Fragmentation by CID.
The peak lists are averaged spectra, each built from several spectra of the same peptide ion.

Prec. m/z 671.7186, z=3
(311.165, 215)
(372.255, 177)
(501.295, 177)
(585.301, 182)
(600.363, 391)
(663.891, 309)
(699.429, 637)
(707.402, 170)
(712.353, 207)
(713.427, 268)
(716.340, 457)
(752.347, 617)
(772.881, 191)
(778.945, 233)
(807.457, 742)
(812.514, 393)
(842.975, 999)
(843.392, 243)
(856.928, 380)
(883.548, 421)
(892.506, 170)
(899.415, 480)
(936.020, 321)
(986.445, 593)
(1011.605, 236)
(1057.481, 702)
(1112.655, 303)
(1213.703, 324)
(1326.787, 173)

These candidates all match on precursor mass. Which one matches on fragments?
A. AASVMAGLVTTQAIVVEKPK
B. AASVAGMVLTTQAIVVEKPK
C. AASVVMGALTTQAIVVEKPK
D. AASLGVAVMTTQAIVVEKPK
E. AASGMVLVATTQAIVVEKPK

(B)
The b and y ion matches total 13 for A, 17 for B, 14 for C, 12 for D and 11 for E.

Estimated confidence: 99%
Assignments:
m/z 311.165: b4-H2O
m/z 372.255: y3
m/z 501.295: y4
m/z 600.363: y5
m/z 663.891: y12^2
m/z 699.429: y6
m/z 713.427: y13^2
m/z 778.945: y14^2
m/z 807.457: y15^2
m/z 812.514: y7
m/z 842.975: y16^2
m/z 883.548: y8
m/z 892.506: y17^2
m/z 936.020: y18^2
m/z 1011.605: y9
m/z 1112.655: y10
m/z 1213.703: y11
m/z 1326.787: y12